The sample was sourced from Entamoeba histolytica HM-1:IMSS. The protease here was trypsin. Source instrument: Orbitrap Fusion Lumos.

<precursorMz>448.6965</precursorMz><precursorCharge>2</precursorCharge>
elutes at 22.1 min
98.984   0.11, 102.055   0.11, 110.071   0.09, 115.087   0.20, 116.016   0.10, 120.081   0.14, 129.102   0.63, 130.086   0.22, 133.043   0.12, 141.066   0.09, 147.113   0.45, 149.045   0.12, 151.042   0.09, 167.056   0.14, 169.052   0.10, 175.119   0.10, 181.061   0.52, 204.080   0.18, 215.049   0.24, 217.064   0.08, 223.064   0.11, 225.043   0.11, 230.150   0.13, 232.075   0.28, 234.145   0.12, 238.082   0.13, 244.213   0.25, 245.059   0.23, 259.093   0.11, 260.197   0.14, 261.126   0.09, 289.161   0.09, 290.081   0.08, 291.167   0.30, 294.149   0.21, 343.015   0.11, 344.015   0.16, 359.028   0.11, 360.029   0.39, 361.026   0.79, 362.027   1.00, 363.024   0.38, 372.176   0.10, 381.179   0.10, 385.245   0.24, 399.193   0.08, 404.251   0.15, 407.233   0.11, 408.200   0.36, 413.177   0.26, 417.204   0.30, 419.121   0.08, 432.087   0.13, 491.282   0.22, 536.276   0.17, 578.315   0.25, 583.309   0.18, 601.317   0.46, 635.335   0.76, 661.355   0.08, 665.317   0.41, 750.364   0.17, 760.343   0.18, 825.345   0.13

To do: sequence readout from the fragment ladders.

The precursor has m/z 448.6965 and charge 2+, which gives a neutral mass of 895.378 Da.

With water plus a proton (19.018) as the starting point, the y ladder from the C-terminus reads:
y1 147.113: +128.095 = K
y2 294.149: +147.036 = M(+15.99)
y3 407.233: +113.084 = L/I
y4 536.276: +129.043 = E
y5 665.317: +129.041 = E
y6 825.345: +160.028 = C(+57.02)
Subtracting the last y ion from MH+: 71.04 = A

Answer: the peptide is AC[+57.0215]EELM[+15.9949]K, with calculated mass 895.378 Da. These steps cannot tell L from I.

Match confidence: 99%
Fragment assignments: {"imm E": 102.06, "y1-H2O": 129.10, "y1-NH3": 130.09, "imm C(cam)": 133.04, "y1": 147.11, "a2": 204.08, "y2-CH4SO": 230.15, "b2": 232.08, "y2": 294.15, "y6-CH4SO++": 381.18, "y3": 407.23, "y6++": 413.18, "y4": 536.28, "y5-CH4SO": 601.32, "y5": 665.32, "y6": 825.35}